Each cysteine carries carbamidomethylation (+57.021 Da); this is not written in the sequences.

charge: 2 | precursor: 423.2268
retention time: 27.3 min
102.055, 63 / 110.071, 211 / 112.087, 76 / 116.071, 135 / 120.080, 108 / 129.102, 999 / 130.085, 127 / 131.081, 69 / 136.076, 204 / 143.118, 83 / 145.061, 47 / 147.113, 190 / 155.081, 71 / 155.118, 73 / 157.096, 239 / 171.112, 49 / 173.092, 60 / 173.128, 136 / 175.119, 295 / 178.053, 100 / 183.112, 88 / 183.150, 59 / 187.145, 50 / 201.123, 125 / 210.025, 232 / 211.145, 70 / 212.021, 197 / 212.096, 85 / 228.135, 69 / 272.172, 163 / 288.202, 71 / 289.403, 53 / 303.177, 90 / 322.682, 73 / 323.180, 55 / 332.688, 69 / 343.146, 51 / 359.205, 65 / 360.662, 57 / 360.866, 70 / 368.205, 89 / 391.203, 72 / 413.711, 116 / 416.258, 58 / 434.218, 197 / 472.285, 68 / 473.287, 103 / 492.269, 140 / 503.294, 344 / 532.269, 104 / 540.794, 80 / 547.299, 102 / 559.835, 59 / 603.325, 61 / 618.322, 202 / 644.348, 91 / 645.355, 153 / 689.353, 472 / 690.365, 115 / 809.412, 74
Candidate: GVADSLQR, confident
Modified residues: none
Chemical formula: C34H60N12O13
Calculated monoisotopic mass: 844.4403 Da
Precursor mass error: -1.5 ppm
Share of listed intensity explained: 36%
Cleavages seen: 6 of 7
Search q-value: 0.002
From protein: Transmembrane protein 132B (Tmem132b, A0A0G2K3D9)
Stretches of unproven order: G1-V2
Fragment ions:
129.102 → a2
689.353 → y6
503.294 → y4
175.119 → y1
157.096 → b2
618.322 → y5
303.177 → y2
112.087 → imm(R-NH3)
228.135 → b3
416.258 → y3

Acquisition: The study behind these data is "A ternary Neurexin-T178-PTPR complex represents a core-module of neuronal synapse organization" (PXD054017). Organisms in this study: Mus musculus and Rattus norvegicus. Sample details: genotype: T178B knockdown (shRNA); treatment: affinity purification with anti-PTPRS; method: Q Exactive HF-X, HCD top25. Digestion enzyme: trypsin.